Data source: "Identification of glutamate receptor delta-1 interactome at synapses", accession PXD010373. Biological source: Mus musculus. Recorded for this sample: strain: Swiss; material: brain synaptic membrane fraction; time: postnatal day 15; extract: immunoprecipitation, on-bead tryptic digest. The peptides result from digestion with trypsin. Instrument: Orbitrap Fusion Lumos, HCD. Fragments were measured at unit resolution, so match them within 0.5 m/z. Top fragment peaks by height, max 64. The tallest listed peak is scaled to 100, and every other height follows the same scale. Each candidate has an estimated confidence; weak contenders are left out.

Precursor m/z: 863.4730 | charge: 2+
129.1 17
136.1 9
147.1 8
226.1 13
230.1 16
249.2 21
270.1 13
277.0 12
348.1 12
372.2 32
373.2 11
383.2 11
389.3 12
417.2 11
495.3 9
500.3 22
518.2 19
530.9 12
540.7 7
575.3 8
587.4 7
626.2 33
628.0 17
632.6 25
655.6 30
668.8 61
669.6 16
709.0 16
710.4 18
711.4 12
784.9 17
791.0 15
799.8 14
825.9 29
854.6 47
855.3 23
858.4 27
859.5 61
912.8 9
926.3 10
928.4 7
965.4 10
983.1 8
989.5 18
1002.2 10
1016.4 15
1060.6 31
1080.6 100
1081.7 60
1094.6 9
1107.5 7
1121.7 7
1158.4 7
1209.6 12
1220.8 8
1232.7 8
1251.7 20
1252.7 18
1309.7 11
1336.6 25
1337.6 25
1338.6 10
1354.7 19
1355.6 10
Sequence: SSIETKPDASPQLPKK
Estimated probability: 99%
Close rivals: n/a
Modified residues: none
Theoretical neutral mass: 1724.9309 Da
Precursor mass error: +0.3 ppm
Backbone bonds with an ion: 6 of 15
What each peak is: 372.2 = y(3), 710.4 = y(6), 1080.6 = y(10), 540.7 = y(10)^2+, 1309.7 = y(12), 655.6 = y(12)^2+, 417.2 = b(4), 518.2 = b(5), 858.4 = b(8), 1016.4 = b(10), 1354.7 = b(13), 129.1 = y(1)-H2O, 270.1 = b(3)-H2O, 1336.6 = b(13)-H2O, 1337.6 = b(13)-NH3, 147.1 = y(1) or a(2), 854.6 = parent-H2O^2+, 373.2 = y(3) isotope, 1081.7 = y(10) isotope, 1338.6 = b(13)-NH3 isotope, 1355.6 = b(13) isotope